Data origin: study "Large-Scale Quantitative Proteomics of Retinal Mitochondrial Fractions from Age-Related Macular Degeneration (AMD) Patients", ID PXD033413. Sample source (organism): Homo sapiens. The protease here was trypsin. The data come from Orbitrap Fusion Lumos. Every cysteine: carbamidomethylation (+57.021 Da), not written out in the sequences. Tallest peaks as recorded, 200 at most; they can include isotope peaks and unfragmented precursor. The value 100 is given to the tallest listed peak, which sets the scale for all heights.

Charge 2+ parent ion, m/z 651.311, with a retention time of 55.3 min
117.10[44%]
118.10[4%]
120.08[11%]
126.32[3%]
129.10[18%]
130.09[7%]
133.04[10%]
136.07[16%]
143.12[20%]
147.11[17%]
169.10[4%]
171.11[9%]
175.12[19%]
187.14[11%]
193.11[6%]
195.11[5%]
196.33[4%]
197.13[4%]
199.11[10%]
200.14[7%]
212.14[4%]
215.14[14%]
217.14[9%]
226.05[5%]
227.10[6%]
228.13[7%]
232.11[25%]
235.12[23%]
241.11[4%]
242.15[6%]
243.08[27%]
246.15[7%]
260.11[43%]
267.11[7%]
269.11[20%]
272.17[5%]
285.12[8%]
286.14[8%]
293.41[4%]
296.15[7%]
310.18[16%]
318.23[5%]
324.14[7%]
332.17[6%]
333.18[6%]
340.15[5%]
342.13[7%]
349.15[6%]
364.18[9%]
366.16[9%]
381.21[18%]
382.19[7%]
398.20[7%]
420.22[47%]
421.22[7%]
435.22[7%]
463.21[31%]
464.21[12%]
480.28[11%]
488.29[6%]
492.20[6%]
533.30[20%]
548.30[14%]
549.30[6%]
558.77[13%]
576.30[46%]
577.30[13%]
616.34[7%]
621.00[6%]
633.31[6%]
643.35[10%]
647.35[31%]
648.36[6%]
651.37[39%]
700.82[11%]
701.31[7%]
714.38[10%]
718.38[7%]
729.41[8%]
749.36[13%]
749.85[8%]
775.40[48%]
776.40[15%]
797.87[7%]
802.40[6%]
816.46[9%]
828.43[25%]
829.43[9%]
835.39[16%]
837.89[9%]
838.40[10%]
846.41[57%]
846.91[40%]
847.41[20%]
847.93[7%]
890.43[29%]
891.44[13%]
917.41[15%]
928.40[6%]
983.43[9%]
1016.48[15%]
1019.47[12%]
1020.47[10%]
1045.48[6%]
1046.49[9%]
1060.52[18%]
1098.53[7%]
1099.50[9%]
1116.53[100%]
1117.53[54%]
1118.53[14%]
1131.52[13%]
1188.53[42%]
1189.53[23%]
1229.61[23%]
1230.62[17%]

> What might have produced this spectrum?
1) IGDGMNAYVAYK, probability 99%

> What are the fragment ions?
129.10 [y1-H2O], 130.09 [y1-NH3], 136.07 [imm Y], 143.12 [a2], 147.11 [y1], 171.11 [b2], 286.14 [b3], 310.18 [y2], 364.18 [y3-NH3], 381.21 [y3], 480.28 [y4], 643.35 [y5], 714.38 [y6], 828.43 [y7], 829.43 [y7 isotope], 1016.48 [y9], 1131.52 [y10], 1188.53 [y11], 1189.53 [y11 isotope]
Probable co-eluting peptide: VCPPHMLPEDGANLSSAR [z=3] - 175.12 [y1], 246.15 [y2], 260.11 [b2], 420.22 [y4], 533.30 [y5], 647.35 [y6], 775.40 [y8], 835.39 [b7], 890.43 [y9], 1019.47 [y10], 1116.53 [y11], 1229.61 [y12]